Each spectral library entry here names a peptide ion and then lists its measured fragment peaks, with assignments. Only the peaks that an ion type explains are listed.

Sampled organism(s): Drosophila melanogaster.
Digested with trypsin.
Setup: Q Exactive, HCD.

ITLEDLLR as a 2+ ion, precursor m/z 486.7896
1) peak 102.056 / 25 [imm E]
2) peak 158.092 / 36 [y1-NH3+]
3) peak 175.119 / 317 [y1+]
4) peak 187.144 / 755 [a2+]
5) peak 197.128 / 198 [b2-H2O+]
6) peak 215.139 / 361 [b2+]
7) peak 243.133 / 57 [internal LE]
8) peak 271.175 / 80 [y2-NH3+]
9) peak 288.202 / 37 [y2+]
10) peak 310.212 / 43 [b3-H2O+]
11) peak 358.161 / 109 [internal LED]
12) peak 384.260 / 33 [y3-NH3+]
13) peak 401.288 / 347 [y3+]
14) peak 471.242 / 30 [internal LEDL]
15) peak 516.313 / 294 [y4+]
16) peak 627.351 / 65 [y5-H2O+]
17) peak 645.355 / 519 [y5+]
18) peak 758.440 / 1000 [y6+]
19) peak 841.470 / 65 [y7-H2O+]
20) peak 859.488 / 654 [y7+]
Conf.: 0.99

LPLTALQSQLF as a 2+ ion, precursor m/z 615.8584
1) peak 101.071 / 498 [imm Q]
2) peak 120.081 / 1000 [imm F]
3) peak 166.086 / 778 [y1+]
4) peak 183.149 / 202 [a2+]
5) peak 211.145 / 280 [b2+]
6) peak 279.170 / 271 [y2+]
7) peak 286.176 / 78 [internal LTA]
8) peak 294.181 / 125 [internal PLT-H2O]
9) peak 312.191 / 124 [internal PLT]
10) peak 329.180 / 91 [internal LQS]
11) peak 383.230 / 239 [internal PLTA]
12) peak 468.318 / 106 [a5+]
13) peak 478.302 / 168 [b5-H2O+]
14) peak 496.312 / 672 [b5+]
15) peak 591.388 / 93 [b6-H2O+]
16) peak 609.396 / 419 [b6+]
17) peak 624.370 / 189 [internal PLTALQ]
18) peak 737.455 / 336 [b7+]
19) peak 806.471 / 115 [b8-H2O+]
20) peak 824.494 / 93 [b8+]
21) peak 952.545 / 149 [b9+]
Conf.: 0.98